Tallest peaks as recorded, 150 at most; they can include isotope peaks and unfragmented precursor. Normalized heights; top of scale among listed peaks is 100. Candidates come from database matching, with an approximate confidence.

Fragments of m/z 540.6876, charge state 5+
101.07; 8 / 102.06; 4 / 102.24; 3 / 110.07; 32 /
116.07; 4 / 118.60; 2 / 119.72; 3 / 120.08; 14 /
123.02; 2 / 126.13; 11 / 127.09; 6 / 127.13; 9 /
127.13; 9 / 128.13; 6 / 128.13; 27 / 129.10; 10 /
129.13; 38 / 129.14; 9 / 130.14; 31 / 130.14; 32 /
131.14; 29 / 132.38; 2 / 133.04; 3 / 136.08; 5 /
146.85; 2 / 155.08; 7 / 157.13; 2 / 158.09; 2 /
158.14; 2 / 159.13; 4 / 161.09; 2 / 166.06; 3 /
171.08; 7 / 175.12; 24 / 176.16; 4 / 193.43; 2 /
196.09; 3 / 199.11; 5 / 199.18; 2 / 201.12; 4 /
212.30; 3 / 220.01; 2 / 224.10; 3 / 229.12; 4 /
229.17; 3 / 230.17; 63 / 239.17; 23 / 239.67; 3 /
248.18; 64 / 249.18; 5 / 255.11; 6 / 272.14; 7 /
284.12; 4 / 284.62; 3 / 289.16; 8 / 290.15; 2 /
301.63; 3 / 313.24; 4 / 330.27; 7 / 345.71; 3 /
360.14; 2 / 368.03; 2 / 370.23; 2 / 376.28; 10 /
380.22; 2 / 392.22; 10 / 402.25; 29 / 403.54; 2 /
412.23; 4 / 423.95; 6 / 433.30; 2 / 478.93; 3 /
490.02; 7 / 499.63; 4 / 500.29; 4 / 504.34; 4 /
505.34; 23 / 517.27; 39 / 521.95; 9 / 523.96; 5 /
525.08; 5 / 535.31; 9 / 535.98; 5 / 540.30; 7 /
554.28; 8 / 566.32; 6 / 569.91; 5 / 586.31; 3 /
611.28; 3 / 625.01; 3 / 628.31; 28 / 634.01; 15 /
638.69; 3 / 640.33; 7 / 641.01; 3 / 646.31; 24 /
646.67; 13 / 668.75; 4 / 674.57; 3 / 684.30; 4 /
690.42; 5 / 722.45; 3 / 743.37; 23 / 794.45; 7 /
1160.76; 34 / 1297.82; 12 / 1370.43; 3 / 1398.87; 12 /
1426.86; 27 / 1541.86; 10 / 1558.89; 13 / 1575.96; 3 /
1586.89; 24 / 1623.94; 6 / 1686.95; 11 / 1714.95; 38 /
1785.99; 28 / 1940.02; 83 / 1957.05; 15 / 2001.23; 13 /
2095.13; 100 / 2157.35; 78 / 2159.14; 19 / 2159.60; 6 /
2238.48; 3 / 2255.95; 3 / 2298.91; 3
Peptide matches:
1) K(tmt)FQGIK(tmt)HEC(cam)QANGPEDLNR: 0.70
2) (tmt)-KFQGIK(tmt)HEC(cam)QANGPEDLNR: 0.25
Source protein: Destrin (DSTN, P60981); Location: 127-145
Assigned peaks (best match): 101.07 immonium Q; 102.06 immonium E; 110.07 immonium H; 120.08 immonium F; 126.13 reporter; 127.09 internal-GP-28; 127.13 reporter; 127.13 reporter; 128.13 reporter; 128.13 reporter; 129.13 reporter; 129.14 reporter; 130.14 reporter; 130.14 reporter; 131.14 reporter; 133.04 immonium C(cam); 155.08 internal-GP; 158.09 y1-17; 175.12 y1; 201.12 internal-DL-28; 229.12 internal-DL; 230.17 tag ion; 272.14 y2-17; 284.12 internal-GPE; 289.16 y2; 330.27 a1; 345.71 b4^2; 360.14 internal-C(cam)QA; 402.25 y3; 505.34 b2; 517.27 y4; 628.31 y5-18; 634.01 b12^3; 646.31 y5; 690.42 b4; 743.37 y6; 1160.76 b6; 1297.82 b7; 1398.87 a8; 1426.86 b8; 1558.89 a9; 1586.89 b9; 1686.95 a10; 1714.95 b10; 1785.99 b11; 1940.02 b13-17; 1957.05 b13

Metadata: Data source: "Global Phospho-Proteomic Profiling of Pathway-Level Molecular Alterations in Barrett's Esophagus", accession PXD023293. Sample from Homo sapiens. Digestion protease: trypsin. Instrument = Q Exactive HF-X. Multiply charged fragments may be listed at their singly charged m/z, since the data were charge-deconvoluted.